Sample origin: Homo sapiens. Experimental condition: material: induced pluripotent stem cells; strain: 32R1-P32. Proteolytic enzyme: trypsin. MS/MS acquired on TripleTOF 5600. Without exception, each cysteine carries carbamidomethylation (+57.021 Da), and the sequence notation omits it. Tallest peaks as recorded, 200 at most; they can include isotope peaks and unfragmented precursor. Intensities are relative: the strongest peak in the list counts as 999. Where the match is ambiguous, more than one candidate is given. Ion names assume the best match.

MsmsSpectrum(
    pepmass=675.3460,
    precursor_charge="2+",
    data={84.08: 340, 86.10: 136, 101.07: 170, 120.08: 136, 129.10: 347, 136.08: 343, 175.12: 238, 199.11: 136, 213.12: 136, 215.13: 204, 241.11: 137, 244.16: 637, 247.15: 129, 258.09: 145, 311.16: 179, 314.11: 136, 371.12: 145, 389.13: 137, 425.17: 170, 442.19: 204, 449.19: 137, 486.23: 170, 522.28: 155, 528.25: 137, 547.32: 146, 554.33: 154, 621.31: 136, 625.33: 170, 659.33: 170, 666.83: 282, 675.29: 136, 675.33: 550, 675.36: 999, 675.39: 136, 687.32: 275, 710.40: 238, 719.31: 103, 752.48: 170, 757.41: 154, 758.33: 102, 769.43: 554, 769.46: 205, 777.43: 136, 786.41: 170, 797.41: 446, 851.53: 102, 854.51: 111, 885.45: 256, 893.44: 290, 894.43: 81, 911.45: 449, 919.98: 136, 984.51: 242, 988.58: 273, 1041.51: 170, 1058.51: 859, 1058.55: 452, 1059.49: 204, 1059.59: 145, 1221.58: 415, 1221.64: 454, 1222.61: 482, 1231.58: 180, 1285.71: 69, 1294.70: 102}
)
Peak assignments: y1+ at 175.12; y5+ at 547.32; y6+ at 710.40; y7+ at 797.41; y8+ at 911.45; y9+ at 1058.51; y10+ at 1221.58; y8-H2O+ at 893.44; y9-NH3+ at 1041.51; precursor-NH3++ at 666.83; immonium K-NH3 at 84.08; immonium L/I at 86.10; immonium F at 120.08; immonium Y at 136.08; y8-H2O+ isotope at 894.43
Candidate: KYFNSYTLTGR
Match confidence: very strong
Next best: none
PTMs: none; Elemental formula: C62H92N16O18; Calculated monoisotopic mass: 1348.6776 Da; Explained intensity: 29%; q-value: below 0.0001; Protein match: ATP synthase F(0) complex subunit k, mitochondrial (ATP5MK, Q96IX5); Location: 17-27; Species: Homo sapiens